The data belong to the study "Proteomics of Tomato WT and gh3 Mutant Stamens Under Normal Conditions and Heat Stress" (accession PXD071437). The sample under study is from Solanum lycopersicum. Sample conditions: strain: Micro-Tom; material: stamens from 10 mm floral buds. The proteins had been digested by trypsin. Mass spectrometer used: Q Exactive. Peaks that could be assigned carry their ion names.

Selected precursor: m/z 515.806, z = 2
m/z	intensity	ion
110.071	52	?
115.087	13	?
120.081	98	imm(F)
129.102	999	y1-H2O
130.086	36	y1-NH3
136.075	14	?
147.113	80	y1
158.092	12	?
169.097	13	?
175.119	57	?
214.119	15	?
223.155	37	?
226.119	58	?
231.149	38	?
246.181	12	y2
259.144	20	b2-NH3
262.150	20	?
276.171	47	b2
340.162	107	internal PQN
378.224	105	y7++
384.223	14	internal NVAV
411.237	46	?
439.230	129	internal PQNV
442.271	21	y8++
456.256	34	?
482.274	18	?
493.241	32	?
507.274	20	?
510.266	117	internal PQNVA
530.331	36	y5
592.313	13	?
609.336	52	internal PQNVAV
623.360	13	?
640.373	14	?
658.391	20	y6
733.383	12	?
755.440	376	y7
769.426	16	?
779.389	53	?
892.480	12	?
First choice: FKPQNVAVK
Confidence in the match: 0.99
Chemical formula: C48H79N13O12
Theoretical neutral mass: 1029.5971 Da
Explained intensity: 79%
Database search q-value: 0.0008
Protein match: Cysteine proteinase 3 (LOC101252200, A0A3Q7H8G2)
Precursor neutral mass: 1029.597 Da
Order not fixed by the main ion series: N5-A7